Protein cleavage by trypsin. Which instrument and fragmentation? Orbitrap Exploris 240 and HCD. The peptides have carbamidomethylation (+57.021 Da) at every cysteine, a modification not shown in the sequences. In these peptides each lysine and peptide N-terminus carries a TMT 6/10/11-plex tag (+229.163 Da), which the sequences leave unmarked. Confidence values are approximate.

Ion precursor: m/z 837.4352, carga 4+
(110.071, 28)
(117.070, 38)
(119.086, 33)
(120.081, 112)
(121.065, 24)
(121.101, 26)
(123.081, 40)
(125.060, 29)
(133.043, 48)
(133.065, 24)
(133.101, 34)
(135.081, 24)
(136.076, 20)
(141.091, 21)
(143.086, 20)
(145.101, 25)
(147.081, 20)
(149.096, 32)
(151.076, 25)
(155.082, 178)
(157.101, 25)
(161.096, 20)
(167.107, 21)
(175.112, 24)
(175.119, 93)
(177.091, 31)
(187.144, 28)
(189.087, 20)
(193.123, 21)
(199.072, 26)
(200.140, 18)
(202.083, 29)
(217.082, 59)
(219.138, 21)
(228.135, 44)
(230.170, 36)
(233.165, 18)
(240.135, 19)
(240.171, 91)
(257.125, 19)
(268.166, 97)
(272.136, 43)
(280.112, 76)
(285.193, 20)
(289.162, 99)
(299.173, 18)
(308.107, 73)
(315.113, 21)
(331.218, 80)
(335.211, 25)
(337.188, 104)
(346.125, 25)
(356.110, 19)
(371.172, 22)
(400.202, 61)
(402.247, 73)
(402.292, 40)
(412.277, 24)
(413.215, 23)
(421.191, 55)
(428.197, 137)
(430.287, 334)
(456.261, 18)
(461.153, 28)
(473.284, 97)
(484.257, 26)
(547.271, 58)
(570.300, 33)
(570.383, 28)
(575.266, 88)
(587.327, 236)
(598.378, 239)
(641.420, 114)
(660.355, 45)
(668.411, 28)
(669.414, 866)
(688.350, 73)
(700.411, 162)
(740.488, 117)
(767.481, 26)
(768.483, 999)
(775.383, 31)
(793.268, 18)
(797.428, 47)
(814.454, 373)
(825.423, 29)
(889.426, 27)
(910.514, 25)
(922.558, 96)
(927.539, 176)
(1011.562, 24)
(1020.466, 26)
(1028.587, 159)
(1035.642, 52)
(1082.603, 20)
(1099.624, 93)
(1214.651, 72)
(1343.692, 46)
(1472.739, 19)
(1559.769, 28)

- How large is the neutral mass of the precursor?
  3345.712 Da, the result of (m/z minus 1.00728) times 4.

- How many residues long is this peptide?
  The peptide has 30 residues.

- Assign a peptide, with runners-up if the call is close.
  {"TVPAAVPGICFLSGGMSEEDATLNLNAINR": 0.99}

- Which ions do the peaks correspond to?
  175.119 -> y1, 289.162 -> y2, 402.247 -> y3, 473.284 -> y4, 587.327 -> y5, 700.411 -> y6, 814.454 -> y7, 927.539 -> y8, 1028.587 -> y9, 1099.624 -> y10, 1214.651 -> y11, 1343.692 -> y12, 1472.739 -> y13, 1559.769 -> y14, 331.218 -> b1, 430.287 -> b2, 598.378 -> b4, 669.414 -> b5, 768.483 -> b6, 922.558 -> b8, 1035.642 -> b9, 272.136 -> y2-NH3, 456.261 -> y4-NH3, 570.300 -> y5-NH3, 797.428 -> y7-NH3, 910.514 -> y8-NH3, 1011.562 -> y9-NH3, 1082.603 -> y10-NH3, 412.277 -> b2-H2O, 402.292 -> a2, 570.383 -> a4, 641.420 -> a5, 740.488 -> a6, 155.082 -> PG internal, 189.087 -> SE-CO internal, 199.072 -> SE-H2O internal, 200.140 -> LN-CO internal, 202.083 -> SGG internal, 217.082 -> SE internal, 228.135 -> LN internal, 240.135 -> PAA internal, 268.166 -> VPA internal, 280.112 -> CF-CO internal, 299.173 -> LNA internal, 308.107 -> CF internal, 346.125 -> SEE internal, 413.215 -> NLNA internal, 421.191 -> ICF internal, 428.197 -> PGIC internal, 461.153 -> SEED internal, 575.266 -> PGICF internal, 688.350 -> PGICFL internal, 120.081 -> imm(F), 133.043 -> imm(C(cam)), 230.170 -> whole tag

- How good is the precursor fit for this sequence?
  The calculated m/z equals 837.4298; accordingly, the error equals +6.5 ppm.

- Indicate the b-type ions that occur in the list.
  b1, b2, b4, b5, b6, b8 and b9.